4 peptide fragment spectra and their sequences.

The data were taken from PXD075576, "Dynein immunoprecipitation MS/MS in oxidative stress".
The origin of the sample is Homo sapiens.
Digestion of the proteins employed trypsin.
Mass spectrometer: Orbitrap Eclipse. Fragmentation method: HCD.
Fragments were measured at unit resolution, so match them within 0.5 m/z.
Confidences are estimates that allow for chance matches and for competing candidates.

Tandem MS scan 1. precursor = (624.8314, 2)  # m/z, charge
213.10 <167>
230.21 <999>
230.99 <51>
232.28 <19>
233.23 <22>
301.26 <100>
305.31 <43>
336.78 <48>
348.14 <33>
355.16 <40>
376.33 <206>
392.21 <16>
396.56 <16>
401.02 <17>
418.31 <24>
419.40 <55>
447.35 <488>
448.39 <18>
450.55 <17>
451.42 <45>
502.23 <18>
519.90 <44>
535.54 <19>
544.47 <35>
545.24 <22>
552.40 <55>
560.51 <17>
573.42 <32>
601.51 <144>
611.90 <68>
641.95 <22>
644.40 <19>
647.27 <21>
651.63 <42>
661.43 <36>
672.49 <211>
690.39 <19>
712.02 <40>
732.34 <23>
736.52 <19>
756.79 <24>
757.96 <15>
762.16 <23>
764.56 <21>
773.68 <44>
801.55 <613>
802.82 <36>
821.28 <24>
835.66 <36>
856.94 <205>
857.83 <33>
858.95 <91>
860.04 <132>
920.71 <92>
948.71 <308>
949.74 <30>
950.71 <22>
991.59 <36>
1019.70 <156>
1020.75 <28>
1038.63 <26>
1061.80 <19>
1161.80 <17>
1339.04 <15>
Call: (tmtpro)-AAPGAEFAPN
Chance of being right: 99%
Chemical formula: C50[13C]7H86N12[15N]2O17 | Monoisotopic mass: 1247.6471 Da
Peaks accounted for: y2+ (230.21), b6+ (801.55), b2+ (447.35), b7+ (948.71), b5+ (672.49), b1+ (376.33), y2-NH3+ (213.10), b8+ (1019.70), b4+ (601.51), y3+ (301.26), a7+ (920.71), a2+ (419.40), a8+ (991.59), b3+ (544.47), a4+ (573.42), b7+ 13C (949.74), b8+ 13C (1020.75)

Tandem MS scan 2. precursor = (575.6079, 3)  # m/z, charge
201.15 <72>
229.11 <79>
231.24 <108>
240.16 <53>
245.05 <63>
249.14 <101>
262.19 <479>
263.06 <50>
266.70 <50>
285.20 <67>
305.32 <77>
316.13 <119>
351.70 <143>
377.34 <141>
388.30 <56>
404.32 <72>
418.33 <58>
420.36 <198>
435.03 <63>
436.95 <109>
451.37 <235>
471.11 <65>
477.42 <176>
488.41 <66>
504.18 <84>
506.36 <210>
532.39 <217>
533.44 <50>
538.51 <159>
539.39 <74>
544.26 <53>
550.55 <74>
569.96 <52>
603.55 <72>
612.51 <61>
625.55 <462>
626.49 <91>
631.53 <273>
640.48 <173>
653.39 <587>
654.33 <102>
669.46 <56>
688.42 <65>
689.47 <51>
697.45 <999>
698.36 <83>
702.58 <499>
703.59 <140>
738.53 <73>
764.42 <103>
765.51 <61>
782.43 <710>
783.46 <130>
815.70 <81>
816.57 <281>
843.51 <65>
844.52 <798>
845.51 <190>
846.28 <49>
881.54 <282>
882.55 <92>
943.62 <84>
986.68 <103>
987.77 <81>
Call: (tmtpro)-N(deam)GYGFVEFEDSR
Chance of being right: 98%
Chemical formula: C71[13C]7H110N16[15N]2O26 | Monoisotopic mass: 1723.8014 Da
Peaks accounted for: b4+ (697.45), b5+ (844.52), y6+ (782.43), y5+ (653.39), y2+ (262.19), y7+ (881.54), a5+ (816.57), y4+ (506.36), b1+ (420.36), b5+ 13C (845.51), b2+ (477.42), b3+ (640.48), y3+ (377.34), y6+ 13C (783.46), y6-H2O+ (764.42), y5+ 13C (654.33), y7+ 13C (882.55), b6+ (943.62), b4+ 13C (698.36), y4-H2O+ (488.41), a3+ (612.51), y6-H2O+ 13C (765.51), a4+ (669.46)

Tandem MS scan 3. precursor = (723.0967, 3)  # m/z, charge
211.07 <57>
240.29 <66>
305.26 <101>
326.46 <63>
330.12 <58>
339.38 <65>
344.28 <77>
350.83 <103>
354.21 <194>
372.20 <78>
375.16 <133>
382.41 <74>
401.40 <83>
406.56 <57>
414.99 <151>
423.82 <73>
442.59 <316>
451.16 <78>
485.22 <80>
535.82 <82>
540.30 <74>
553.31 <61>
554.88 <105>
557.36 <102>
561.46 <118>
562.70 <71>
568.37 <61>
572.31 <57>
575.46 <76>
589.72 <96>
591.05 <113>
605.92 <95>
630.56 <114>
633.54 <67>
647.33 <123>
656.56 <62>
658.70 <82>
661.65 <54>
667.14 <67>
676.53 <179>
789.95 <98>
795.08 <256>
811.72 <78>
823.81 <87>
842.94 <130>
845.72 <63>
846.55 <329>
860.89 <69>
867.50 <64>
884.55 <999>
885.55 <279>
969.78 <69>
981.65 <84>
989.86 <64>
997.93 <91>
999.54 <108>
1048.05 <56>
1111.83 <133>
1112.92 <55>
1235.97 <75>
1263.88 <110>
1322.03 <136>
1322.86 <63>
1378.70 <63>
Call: K(tmtpro)EGGLGPLNIPLLADVTR
Chance of being right: 90%
Chemical formula: C91[13C]7H168N24[15N]2O28 | Monoisotopic mass: 2166.2697 Da
Peaks accounted for: y8+ (884.55), b6+ (846.55), y8++ (442.59), y8+ 13C (885.55), b4+ (676.53), y12+ (1322.03), y10+ (1111.83), y3+ (375.16), y5+ (561.46), b6++ (423.82), b10-H2O++ (633.54), y12+ 13C (1322.86), y6-H2O+ (656.56), y10+ 13C (1112.92), y12++ (661.65)

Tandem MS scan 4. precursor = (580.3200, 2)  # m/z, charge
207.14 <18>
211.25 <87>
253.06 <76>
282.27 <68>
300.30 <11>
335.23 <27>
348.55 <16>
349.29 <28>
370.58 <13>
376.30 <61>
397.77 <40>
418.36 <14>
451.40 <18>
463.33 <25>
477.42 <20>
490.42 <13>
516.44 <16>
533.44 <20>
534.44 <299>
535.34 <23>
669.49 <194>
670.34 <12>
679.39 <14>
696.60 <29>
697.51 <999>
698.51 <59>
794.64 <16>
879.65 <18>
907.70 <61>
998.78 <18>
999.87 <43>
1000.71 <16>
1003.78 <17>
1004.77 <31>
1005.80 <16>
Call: (tmtpro)-ATGYPLAY
Chance of being right: 99%
Chemical formula: C49[13C]7H83N9[15N]2O15 | Monoisotopic mass: 1158.6246 Da
Peaks accounted for: b4+ (697.51), b3+ (534.44), a4+ (669.49), b6+ (907.70), b1+ (376.30), b4+ 13C (698.51), y3-NH3+ (349.29), y4+ (463.33), b3+ 13C (535.34), b2+ (477.42), b3-H2O+ (516.44)